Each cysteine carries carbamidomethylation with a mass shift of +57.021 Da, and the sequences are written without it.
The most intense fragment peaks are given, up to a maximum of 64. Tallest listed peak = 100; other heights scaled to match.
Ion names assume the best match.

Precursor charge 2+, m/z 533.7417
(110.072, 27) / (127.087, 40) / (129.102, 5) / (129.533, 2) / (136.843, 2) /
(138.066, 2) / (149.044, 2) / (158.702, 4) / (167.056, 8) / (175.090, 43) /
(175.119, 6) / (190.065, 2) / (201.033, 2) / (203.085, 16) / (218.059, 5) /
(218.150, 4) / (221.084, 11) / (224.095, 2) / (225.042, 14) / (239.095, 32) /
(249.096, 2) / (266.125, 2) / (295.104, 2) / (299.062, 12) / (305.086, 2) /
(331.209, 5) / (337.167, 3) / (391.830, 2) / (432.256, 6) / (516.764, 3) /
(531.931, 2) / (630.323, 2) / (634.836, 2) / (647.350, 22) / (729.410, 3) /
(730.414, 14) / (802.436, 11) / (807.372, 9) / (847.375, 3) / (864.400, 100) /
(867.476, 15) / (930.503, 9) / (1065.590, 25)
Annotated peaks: 175.12 is y1+ +R, 331.21 is y3+ +GV, 432.26 is y4+ +T, 647.35 is y6+ +NT, 807.37 is y7+ +C, 864.40 is y8+ +G, 203.09 is b2+ +AM, 630.32 is y6-NH3+, 847.38 is y8-NH3+, 175.09 is a2+, 190.07 is int GC-CO, 218.06 is int GC
What it could be: {"AMGCNTTGVR": "99%"}
Modified residues: only the fixed ones
Molecular formula: C40H71N15O15S2
Monoisotopic mass: 1065.4695 Da
Precursor error: -0.7 ppm
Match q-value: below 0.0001
Organism: Escherichia coli
Residues the ladder does not order: A1-M2, N5-T6, G8-V9

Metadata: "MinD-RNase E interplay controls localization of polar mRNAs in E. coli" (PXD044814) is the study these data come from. The specimen is from Escherichia coli. Experimental condition: strain: chi1488 (minicell-producing); material: minicells (cell poles); extract: anti-GFP pull-down of MS2-GFP-bound RNA, on-bead tryptic digest. The peptides result from digestion with trypsin. Which instrument? Q Exactive Plus. Fragments with a clear isotope pattern were recalculated as singly charged ions.